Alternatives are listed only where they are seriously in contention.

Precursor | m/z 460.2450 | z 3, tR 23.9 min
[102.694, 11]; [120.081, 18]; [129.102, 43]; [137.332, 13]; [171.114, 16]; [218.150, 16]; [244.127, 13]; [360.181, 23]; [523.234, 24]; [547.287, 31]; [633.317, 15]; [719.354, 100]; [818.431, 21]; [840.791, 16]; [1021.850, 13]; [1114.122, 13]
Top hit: LGFDKVPVC(+71.04)MAK
Match probability: 75%
Competing matches: -
Peaks accounted for: 218.150 (y2) | 523.234 (y4) | 719.354 (y6) | 360.181 (y6²⁺) | 818.431 (y7) | 633.317 (y11²⁺) | 171.114 (b2) | 129.102 (y1-H2O) | 244.127 (DK internal) | 120.081 (Imm-F)

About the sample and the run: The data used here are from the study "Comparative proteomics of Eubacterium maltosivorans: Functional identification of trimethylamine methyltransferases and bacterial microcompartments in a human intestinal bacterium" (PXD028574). Organism of origin: Eubacterium maltosivorans. Recorded for this sample: material: cells; medium: basal medium with 2.5 g/L peptone and 2.5 g/L yeast extract; treatment: betaine; dose: 20 mM; time: late exponential phase. Peptides were generated by digestion with trypsin. Acquired on Orbitrap Exploris 480 with HCD.